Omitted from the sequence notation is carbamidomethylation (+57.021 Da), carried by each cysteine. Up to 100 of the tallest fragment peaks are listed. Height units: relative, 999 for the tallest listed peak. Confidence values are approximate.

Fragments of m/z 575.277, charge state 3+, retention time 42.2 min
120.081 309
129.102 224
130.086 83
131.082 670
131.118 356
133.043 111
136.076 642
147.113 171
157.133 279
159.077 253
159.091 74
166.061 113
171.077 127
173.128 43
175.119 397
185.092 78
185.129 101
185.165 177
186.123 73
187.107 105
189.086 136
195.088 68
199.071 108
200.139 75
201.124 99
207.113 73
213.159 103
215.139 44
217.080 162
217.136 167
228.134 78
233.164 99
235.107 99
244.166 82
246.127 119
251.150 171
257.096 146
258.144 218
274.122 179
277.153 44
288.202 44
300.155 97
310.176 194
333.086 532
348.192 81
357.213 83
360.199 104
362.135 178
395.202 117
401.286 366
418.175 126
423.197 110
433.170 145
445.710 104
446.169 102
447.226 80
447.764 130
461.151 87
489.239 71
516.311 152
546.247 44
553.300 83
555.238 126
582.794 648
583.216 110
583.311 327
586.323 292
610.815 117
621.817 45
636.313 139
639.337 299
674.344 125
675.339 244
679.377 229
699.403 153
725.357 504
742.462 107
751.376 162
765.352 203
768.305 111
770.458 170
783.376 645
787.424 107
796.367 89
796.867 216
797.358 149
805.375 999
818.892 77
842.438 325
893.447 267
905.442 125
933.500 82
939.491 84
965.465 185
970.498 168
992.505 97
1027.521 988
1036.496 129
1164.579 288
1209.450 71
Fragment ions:
ion	m/z
y1 +R	175.119
y3 +GQ	360.199
y4 +E	489.239
y5 +F	636.313
y6 +E	765.352
y7 +K	893.447
y7^2+	447.226
y8 +V	992.505
y9^2+ +L	553.300
y10^2+ +D	610.815
y11^2+ +E	675.339
y13^2+ +SE	783.376
y14^2+ +A	818.892
b2 +SA	159.077
a2	131.082
immonium F	120.081
Proposed peptide: SASEEDLVKEFEGQR, very high, 99%
Formula: C72H114N20O29
Matched intensity: 20%
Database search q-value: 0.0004
Source protein: NodB homology domain-containing protein (PSYICH_LOCUS761, A0A9P0G6C4)
Taxon: Psylliodes chrysocephalus
Apparently also in the isolation window: ICGDIHGQYYDLLR, 3+, precursor 574.95. Ions: b2 274.122, y2 288.202, y3 401.286, b4 446.169, y4 516.311, y5 679.377, y6 842.438, y7 970.498, y8 1027.521, y9 1164.579

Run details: The analysed material came from Psylliodes chrysocephalus. Conditions of this sample: material: whole body, adult females (pool of 4). The proteins underwent trypsin digestion. Recorded with HCD fragmentation (instrument: Q Exactive).